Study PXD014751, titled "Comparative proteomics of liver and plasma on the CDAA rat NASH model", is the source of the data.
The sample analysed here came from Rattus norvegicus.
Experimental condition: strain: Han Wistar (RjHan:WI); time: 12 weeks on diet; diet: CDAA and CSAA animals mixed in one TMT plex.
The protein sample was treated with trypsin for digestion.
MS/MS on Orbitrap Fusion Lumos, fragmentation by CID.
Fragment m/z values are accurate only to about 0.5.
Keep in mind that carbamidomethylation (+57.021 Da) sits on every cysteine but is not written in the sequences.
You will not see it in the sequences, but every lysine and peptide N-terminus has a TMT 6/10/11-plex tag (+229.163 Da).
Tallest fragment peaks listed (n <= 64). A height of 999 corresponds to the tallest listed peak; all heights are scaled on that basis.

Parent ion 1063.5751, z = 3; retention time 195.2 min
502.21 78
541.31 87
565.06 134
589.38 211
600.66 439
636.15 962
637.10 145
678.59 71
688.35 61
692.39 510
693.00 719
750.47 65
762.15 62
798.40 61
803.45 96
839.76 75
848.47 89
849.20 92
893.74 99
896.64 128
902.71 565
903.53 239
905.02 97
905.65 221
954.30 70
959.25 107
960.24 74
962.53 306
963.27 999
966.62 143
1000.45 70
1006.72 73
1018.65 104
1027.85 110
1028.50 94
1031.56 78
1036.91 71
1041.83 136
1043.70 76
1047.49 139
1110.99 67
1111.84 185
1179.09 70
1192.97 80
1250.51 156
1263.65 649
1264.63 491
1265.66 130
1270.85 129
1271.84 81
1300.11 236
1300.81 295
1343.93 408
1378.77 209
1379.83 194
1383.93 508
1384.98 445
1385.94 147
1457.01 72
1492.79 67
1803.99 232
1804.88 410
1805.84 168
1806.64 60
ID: YKPAPLATLPSTLNPAEYDVSPETR
Posterior probability: 0.99
Modified residues: only the fixed ones
Calculated mass: 3187.7171 Da
Precursor mass error: -4.3 ppm
Matched intensity: 27%
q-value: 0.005
Source protein: NADH dehydrogenase [ubiquinone] 1 beta subcomplex subunit 4 (LOC120094308, A0A8I6APG8)
Location: 6-30
Organism: Rattus norvegicus
Observed mass: 3187.703 Da
Order not shown by the fragments: Y1-K2, P3-L6, T8-P10, S11-N14, P15-A16, P22-R25
Peak identities: 502.21 -> y4 | 589.38 -> y5 | 688.35 -> y6 | 803.45 -> y7 | 966.62 -> y8 | 1263.65 -> y11 | 839.76 -> y15 2+ | 750.47 -> b2 | 565.06 -> b6 2+ | 600.66 -> b7 2+ | 1047.49 -> b16 2+ | 1383.93 -> b22-H2O 2+ | 1111.84 -> b6-NH3 or b17 2+ | 1300.81 -> b8 or b20 2+ | 1264.63 -> y11 iso1